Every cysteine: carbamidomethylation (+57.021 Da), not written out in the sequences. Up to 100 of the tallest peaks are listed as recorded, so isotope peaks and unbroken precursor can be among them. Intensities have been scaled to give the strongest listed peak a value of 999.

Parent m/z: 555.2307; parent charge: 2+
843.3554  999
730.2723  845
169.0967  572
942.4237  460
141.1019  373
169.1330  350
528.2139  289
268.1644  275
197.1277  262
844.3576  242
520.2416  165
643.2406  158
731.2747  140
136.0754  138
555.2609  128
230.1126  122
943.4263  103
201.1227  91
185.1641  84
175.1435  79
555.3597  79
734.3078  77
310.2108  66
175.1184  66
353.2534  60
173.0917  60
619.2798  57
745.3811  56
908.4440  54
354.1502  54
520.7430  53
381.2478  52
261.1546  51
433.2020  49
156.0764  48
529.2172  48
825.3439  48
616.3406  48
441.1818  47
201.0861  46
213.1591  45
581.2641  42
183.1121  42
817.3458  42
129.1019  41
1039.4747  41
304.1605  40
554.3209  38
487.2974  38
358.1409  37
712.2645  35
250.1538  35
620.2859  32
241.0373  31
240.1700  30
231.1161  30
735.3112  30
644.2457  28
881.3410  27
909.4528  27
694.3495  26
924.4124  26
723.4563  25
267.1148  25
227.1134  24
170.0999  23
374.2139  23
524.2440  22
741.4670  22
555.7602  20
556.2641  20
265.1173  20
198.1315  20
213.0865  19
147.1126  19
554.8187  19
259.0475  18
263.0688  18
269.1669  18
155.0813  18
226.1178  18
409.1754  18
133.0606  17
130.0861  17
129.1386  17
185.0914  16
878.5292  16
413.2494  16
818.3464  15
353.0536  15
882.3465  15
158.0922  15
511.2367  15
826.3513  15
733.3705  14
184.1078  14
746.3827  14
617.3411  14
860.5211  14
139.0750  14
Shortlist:
1. EVM(+15.99)DWEER, good, 90%
Formula: C46H68N12O18S
Monoisotopic mass: 1108.4495 Da
Mass error: -2.4 ppm
Intensity explained: 7%
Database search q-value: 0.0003
From protein: Mitogen-activated protein kinase 9 (MAPK9, P45984)
Protein positions: 359-366
Protein's organism: Homo sapiens
Residues whose order the peaks leave open: E1-V2
Marked peaks: 201.1227 [a2]; 734.3078 [y5]; 175.1184 [y1]; 619.2798 [y4]; 433.2020 [y3]; 817.3458 [y6-CH4SO]; 304.1605 [y2]; 358.1409 [b3-H2O]; 620.2859 [y4 isotope]; 735.3112 [y5 isotope]; 881.3410 [y6]; 818.3464 [y6-CH4SO isotope]; 882.3465 [y6 isotope]; 158.0922 [y1-NH3]

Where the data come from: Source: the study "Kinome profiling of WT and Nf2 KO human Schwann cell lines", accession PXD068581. Taxonomy: Homo sapiens. Recorded for this sample: strain: hTERT ipn02.3 2lambda Schwann cell line; material: cultured Schwann cells; genotype: NF2 knockout; clone: NF2 knockout clone 3; medium: DMEM with 10% fetal bovine serum; extract: multiplexed kinase inhibitor bead (MIB) enrichment. The enzyme used for digestion was trypsin. Precursors were fragmented using HCD; instrument: Q Exactive HF.